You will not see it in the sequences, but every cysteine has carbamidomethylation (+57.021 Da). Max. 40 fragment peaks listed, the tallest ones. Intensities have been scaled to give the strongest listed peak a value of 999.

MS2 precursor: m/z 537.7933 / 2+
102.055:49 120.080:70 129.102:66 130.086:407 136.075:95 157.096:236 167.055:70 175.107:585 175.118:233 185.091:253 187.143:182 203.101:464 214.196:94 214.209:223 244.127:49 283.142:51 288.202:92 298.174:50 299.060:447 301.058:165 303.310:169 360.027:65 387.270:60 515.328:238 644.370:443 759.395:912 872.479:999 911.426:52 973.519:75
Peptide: TTLDEQVLR
Conf.: very strong, 99%
Modifications: none | Formula: C45H79N13O17 | Calculated mass: 1073.5717 Da | Matched intensity: 65% | Bonds covered: 8 of 8 | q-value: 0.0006 | Protein match: Calsyntenin-2 (CLSTN2, A0A2B4S5H8) | Position in protein: 603-611 | Neutral mass: 1073.572 Da | Order not shown by the fragments: none
Assignments: 102.06: Imm-E, 175.11: a2, 175.12: y1, 185.09: b2-18, 203.10: b2, 288.20: y2, 298.17: b3-18, 387.27: y3, 515.33: y4, 644.37: y5, 759.40: y6, 872.48: y7, 973.52: y8

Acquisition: Organism(s): Stylophora pistillata. Recorded for this sample: material: skeleton (cleaned skeletal powder); treatment: BS3 cross-linking; extract: EDTA-soluble skeletal organic matrix. The protease here was trypsin. Tandem mass spectra were obtained on Q Exactive HF.